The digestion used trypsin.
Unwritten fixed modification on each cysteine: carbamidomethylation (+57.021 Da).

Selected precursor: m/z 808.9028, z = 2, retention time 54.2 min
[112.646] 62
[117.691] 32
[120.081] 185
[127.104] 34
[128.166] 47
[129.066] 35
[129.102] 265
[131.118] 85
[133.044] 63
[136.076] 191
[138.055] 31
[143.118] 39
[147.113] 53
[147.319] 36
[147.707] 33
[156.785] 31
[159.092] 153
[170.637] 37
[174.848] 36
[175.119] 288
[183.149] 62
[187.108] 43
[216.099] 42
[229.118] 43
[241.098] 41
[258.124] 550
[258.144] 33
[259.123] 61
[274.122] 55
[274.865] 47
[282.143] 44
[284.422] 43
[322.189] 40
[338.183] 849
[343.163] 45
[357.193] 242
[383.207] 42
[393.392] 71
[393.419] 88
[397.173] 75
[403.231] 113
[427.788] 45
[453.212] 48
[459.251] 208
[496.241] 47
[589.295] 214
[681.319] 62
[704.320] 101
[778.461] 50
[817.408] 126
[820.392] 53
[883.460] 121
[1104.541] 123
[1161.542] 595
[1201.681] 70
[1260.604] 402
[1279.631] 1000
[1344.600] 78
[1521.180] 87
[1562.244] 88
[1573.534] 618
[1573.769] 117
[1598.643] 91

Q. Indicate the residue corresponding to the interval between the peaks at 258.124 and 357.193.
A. A gap of 99.069 fits valine (V), residue mass 99.068.

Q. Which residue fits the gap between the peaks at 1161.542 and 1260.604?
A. The two peaks differ by 99.062; this matches valine (V), residue mass 99.068.

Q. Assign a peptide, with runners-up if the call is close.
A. WAVVSQELDADVER, firm

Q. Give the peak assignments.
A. 175.119 (y1); 403.231 (y3); 589.295 (y5); 704.320 (y6); 817.408 (y7); 1161.542 (y10); 1260.604 (y11); 258.124 (b2); 357.193 (b3); 159.092 (W immonium)